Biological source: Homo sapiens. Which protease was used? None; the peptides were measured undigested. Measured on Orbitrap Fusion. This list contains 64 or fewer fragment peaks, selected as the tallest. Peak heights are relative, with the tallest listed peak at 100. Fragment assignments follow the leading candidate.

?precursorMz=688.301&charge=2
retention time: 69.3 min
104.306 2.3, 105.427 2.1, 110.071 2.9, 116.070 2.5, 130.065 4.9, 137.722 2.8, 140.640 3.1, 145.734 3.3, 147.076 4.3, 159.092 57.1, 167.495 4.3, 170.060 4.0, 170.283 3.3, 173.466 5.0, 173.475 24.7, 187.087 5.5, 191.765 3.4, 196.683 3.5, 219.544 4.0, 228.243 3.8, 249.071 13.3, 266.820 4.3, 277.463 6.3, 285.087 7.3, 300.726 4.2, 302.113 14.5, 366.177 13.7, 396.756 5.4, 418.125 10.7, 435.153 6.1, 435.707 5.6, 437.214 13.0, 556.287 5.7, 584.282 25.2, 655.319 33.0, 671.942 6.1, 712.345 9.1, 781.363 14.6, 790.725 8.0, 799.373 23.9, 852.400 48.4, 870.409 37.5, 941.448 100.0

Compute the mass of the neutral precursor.
1374.587 Da. Working: subtract the proton mass 1.00728 from the m/z, then multiply by 2.

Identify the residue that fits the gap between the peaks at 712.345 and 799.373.
Subtraction gives 87.028, which matches the residue mass of serine (S) (87.032).

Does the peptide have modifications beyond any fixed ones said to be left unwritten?
No, there is none to report.

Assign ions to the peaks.
y2 249.071, y3 435.153, b3 366.177, b4 437.214, b5 584.282, b6 655.319, b7 712.345, b8 799.373, b9 870.409, b9^2 435.707, b10 941.448, b8-H2O 781.363, b9-H2O 852.400, a5 556.287, internal WD 302.113, H immonium 110.071, W immonium 159.092

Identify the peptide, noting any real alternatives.
DLHAFAGSAAWDD
P(correct): 0.99

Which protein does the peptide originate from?
Protein tyrosine phosphatase receptor type C-associated protein (PTPRCAP, Q14761), residues 179 to 191.